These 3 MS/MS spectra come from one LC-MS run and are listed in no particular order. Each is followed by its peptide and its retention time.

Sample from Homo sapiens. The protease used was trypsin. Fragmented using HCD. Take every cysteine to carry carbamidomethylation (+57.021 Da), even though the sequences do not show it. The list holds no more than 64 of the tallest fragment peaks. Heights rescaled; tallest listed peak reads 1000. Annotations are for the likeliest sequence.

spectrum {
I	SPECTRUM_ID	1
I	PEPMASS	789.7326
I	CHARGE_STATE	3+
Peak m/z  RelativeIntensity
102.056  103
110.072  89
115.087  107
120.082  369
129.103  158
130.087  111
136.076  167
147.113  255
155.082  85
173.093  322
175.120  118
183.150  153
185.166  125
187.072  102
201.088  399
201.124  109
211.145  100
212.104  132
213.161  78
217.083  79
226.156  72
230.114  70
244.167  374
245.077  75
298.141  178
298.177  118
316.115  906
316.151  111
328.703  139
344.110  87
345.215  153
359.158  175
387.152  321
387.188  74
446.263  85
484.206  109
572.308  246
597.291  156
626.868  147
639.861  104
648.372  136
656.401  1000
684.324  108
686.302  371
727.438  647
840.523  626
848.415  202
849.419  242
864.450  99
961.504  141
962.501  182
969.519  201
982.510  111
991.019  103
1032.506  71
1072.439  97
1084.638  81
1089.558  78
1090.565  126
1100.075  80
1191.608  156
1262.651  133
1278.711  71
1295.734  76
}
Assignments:
m/z 147.113: y1 +K
m/z 244.167: y2 +P
m/z 345.215: y3 +T
m/z 446.263: y4 +T
m/z 656.401: y6 +PL
m/z 328.703: y6++
m/z 727.438: y7 +A
m/z 840.523: y8 +L
m/z 1084.638: y10 +SR(cit)
m/z 1295.734: y12 +PN
m/z 648.372: y12++
m/z 991.019: y19++
m/z 201.088: b2 +AE
m/z 316.115: b3 +D
m/z 387.152: b4 +A
m/z 484.206: b5 +P
m/z 597.291: b6 +L
m/z 684.324: b7 +S
m/z 1072.439: b11
m/z 129.103: y1-H2O
m/z 130.087: y1-NH3
m/z 226.156: y2-H2O
m/z 1278.711: y12-NH3
m/z 639.861: y12-NH3++
m/z 982.510: y19-NH3++
m/z 173.093: a2
m/z 359.158: a4
m/z 183.150: int PL-CO
m/z 187.072: int DA
m/z 201.124: int LS
m/z 211.145: int PL
m/z 212.104: int PN
m/z 217.083: int ED-CO
m/z 245.077: int ED
m/z 298.177: int PLS
m/z 102.056: immonium E
Best candidate: AEDAPLSSGEDPNSR(cit)LAPLTTPK
Confidence: very high
RT: 86.9 min

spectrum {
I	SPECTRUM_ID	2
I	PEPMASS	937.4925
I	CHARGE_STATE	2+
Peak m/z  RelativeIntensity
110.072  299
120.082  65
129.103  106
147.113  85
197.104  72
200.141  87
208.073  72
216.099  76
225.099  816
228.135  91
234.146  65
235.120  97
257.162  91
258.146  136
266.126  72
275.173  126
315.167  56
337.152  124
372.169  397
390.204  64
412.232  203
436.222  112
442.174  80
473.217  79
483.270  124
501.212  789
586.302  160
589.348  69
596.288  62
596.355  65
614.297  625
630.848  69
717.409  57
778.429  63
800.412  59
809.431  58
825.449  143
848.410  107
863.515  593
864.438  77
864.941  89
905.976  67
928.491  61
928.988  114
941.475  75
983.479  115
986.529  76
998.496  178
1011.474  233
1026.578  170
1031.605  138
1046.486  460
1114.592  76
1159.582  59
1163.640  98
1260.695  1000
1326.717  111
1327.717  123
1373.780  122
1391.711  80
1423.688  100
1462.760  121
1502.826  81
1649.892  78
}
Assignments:
m/z 147.113: y1 +K
m/z 275.173: y2 +Q
m/z 412.232: y3 +H
m/z 483.270: y4 +A
m/z 596.355: y5 +L
m/z 863.515: y8 +PGL
m/z 1026.578: y9 +Y
m/z 1163.640: y10 +H
m/z 1260.695: y11 +P
m/z 630.848: y11++
m/z 1373.780: y12 +L
m/z 1502.826: y13 +E
m/z 1649.892: y14 +F
m/z 825.449: y14++
m/z 225.099: b2 +SH
m/z 372.169: b3 +F
m/z 501.212: b4 +E
m/z 614.297: b5 +L
m/z 848.410: b7 +PH
m/z 1011.474: b8 +Y
m/z 1391.711: b12
m/z 1462.760: b13 +A
m/z 800.412: b14++ +H
m/z 864.438: b15++ +Q
m/z 129.103: y1-H2O
m/z 257.162: y2-H2O
m/z 258.146: y2-NH3
m/z 596.288: b5-H2O
m/z 197.104: a2
m/z 473.217: a4
m/z 586.302: a5
m/z 983.479: a8
m/z 928.491: prec-H2O++
m/z 928.988: prec-NH3++
m/z 235.120: int PH
m/z 266.126: int HQ
m/z 390.204: int FEL
m/z 589.348: int PGLLAH
m/z 110.072: immonium H
m/z 120.082: immonium F
m/z 864.941: b15++ isotope
Best candidate: SHFELPHYPGLLAHQK
Confidence: very high
RT: 80.5 min

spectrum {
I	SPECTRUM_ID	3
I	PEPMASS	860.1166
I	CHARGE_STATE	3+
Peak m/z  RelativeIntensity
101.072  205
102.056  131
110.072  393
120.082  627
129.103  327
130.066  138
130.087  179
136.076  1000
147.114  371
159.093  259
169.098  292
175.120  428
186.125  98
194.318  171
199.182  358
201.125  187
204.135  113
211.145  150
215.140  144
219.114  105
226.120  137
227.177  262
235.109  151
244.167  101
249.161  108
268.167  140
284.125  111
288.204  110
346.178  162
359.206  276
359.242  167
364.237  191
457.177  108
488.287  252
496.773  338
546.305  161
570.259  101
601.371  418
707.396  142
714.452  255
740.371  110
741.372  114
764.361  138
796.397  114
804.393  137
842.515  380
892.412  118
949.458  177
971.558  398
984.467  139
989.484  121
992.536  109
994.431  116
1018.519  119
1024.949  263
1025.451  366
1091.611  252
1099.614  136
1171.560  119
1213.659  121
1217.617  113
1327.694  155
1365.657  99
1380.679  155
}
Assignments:
m/z 175.120: y1 +R
m/z 288.204: y2 +L
m/z 359.242: y3 +A
m/z 488.287: y4 +E
m/z 601.371: y5 +L
m/z 714.452: y6 +L
m/z 842.515: y7 +Q
m/z 971.558: y8 +E
m/z 1099.614: y9 +Q
m/z 1213.659: y10 +N
m/z 1327.694: y11 +N
m/z 227.177: b2 +LL
m/z 364.237: b3 +H
m/z 992.536: b8
m/z 496.773: b8++
m/z 1091.611: b9 +V
m/z 546.305: b9++
m/z 740.371: b12++ +CNN
m/z 804.393: b13++ +Q
m/z 989.484: b16++ +EQL
m/z 199.182: a2
m/z 215.140: int LT
m/z 101.072: immonium Q
m/z 102.056: immonium E
m/z 110.072: immonium H
m/z 136.076: immonium Y
Best candidate: LLHLTHYNVCNNQEQLLEALR
Confidence: very high
RT: 90.1 min